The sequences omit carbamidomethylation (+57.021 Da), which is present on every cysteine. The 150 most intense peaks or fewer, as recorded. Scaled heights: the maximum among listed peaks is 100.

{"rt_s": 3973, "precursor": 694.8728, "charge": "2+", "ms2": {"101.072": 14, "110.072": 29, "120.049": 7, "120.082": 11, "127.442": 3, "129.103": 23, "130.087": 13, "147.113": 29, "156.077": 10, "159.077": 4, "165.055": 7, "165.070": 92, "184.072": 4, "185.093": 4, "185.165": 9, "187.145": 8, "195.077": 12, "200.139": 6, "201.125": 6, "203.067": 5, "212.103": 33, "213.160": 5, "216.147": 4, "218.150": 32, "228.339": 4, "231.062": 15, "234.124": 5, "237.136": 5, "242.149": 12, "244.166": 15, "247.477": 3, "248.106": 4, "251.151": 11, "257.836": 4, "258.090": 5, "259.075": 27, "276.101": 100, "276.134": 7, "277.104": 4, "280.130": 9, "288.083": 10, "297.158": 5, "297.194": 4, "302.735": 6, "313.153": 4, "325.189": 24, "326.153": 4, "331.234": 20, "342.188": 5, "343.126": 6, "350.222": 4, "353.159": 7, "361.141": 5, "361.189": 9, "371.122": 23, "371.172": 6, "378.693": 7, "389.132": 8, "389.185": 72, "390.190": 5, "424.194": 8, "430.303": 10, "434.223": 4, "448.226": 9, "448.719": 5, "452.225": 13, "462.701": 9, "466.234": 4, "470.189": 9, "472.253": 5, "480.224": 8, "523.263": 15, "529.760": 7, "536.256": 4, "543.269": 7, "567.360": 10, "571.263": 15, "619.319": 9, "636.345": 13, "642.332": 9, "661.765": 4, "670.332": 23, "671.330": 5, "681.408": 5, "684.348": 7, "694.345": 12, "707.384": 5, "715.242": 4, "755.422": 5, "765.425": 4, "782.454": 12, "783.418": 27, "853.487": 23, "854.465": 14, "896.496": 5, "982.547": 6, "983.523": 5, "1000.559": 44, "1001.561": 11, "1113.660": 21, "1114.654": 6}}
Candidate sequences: {"M(+15.99)QIFATNHVIAK": "confident"}
Mods: oxidation on M1 | Theoretical neutral mass: 1387.7282 Da | Error: +2.0 ppm | Matched intensity: 56% | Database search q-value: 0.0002 | Protein match: Large ribosomal subunit protein eL20 (rpl-18A, O44480)
Interpreted peaks:
* 101.072 = imm. Q
* 110.072 = imm. H
* 120.049 = a1
* 120.082 = imm. F
* 129.103 = y1-18
* 130.087 = y1-17
* 147.113 = y1
* 185.165 = VI-28 internal
* 200.139 = y2-18
* 201.125 = y2-17
* 212.103 = b2-64
* 213.160 = VI internal
* 218.150 = y2
* 237.136 = HV internal
* 242.149 = QI internal
* 248.106 = a2
* 258.090 = b2-18
* 259.075 = b2-17
* 276.101 = b2
* 277.104 = b2 M+1
* 325.189 = b3-64
* 331.234 = y3
* 350.222 = HVI internal
* 353.159 = TNH internal
* 361.189 = a3
* 371.172 = b3-18
* 389.185 = b3
* 390.190 = b3 M+1
* 424.194 = ATNH internal
* 430.303 = y4
* 452.225 = TNHV internal
* 472.253 = b4-64
* 480.224 = b8^2+
* 529.760 = b9^2+
* 536.256 = b4
* 567.360 = y5
* 681.408 = y6
* 765.425 = y7-17
* 782.454 = y7
* 853.487 = y8
* 982.547 = y9-18
* 983.523 = y9-17
* 1000.559 = y9
* 1001.561 = y9 M+1

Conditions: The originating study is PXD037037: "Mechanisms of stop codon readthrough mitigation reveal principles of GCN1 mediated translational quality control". The study's record names Caenorhabditis elegans and Homo sapiens. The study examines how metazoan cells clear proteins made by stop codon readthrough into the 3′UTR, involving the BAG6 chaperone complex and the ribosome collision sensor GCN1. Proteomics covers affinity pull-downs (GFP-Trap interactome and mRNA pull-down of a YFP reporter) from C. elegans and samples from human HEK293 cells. Proteins were subjected to digestion with trypsin. The measurements used Q Exactive HF as the mass spectrometer and HCD for fragmentation.